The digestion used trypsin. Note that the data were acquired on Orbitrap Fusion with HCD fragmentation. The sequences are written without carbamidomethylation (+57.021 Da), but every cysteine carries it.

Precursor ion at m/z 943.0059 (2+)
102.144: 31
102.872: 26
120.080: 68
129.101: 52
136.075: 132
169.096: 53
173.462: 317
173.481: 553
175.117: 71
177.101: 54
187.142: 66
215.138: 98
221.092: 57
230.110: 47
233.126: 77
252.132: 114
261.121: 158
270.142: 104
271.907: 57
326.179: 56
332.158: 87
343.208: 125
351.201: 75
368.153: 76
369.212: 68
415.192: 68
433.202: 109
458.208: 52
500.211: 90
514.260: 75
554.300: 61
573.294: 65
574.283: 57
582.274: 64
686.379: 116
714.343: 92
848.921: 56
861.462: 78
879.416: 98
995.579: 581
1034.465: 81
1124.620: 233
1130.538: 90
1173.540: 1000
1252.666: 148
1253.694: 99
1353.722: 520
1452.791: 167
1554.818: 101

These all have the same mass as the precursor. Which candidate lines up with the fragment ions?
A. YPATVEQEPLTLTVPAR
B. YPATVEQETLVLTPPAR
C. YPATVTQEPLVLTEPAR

Option: C; peptide: YPATVTQEPLVLTEPAR. Count the b and y ions that match: 8 for A, 8 for B and 13 for C.

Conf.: 99%
Ion assignments: 136.075 immonium Y; 169.096 int(PA); 175.117 y1; 187.142 int(LT-CO); 215.138 int(LT); 230.110 int(TQ); 233.126 a2; 252.132 int(PAT-H2O); 261.121 b2; 270.142 int(PAT); 326.179 y3-NH3; 332.158 b3; 343.208 y3; 369.212 int(PATV); 415.192 b4-H2O; 433.202 b4; 514.260 b5-H2O; 554.300 y10-NH3^2; 573.294 y5; 686.379 y6; 861.462 y16^2; 995.579 y9; 1124.620 y10; 1252.666 y11; 1353.722 y12; 1452.791 y13